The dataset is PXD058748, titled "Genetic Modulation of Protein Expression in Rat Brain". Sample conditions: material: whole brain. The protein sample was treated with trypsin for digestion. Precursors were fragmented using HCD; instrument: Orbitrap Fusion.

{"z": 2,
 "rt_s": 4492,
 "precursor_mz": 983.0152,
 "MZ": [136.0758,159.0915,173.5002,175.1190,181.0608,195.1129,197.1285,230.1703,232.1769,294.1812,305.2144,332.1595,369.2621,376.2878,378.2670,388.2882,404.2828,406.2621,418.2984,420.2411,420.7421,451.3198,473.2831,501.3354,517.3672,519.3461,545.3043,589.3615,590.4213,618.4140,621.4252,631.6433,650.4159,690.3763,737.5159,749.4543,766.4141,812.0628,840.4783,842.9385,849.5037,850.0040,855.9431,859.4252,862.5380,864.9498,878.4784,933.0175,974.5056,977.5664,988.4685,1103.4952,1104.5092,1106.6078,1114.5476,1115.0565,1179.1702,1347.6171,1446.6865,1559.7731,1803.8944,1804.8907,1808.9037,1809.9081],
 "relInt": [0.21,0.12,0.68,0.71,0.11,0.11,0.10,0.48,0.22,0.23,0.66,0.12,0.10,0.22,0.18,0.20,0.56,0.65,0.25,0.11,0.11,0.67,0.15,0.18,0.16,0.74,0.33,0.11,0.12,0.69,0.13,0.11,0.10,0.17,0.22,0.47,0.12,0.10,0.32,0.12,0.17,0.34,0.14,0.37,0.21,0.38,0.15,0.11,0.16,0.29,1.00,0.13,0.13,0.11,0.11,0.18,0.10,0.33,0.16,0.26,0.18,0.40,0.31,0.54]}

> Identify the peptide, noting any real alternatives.
(tmtpro)-TLVMLDEQGEQLER
Assignment confidence: 99%

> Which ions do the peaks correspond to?
y(1) = 175.1190; tag ion = 305.2144; a(1) = 378.2670; b(1) = 406.2621; b(2)-H2O = 501.3354; b(2) = 519.3461; y(4) = 545.3043; a(3) = 590.4213; b(3) = 618.4140; b(4) = 749.4543; y(7) = 859.4252; b(5) = 862.5380; parent-NH3^2 = 974.5056; b(6) = 977.5664; y(8) = 988.4685; y(9) = 1103.4952; b(7) = 1106.6078; y(11) = 1347.6171; y(12) = 1446.6865; y(13) = 1559.7731

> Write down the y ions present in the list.
y1, y4, y7, y8, y9, y11, y12 and y13.

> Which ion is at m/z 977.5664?
m/z 977.5664 is due to b(6), that is, the first 6 residues (TLVMLD), charge 1+.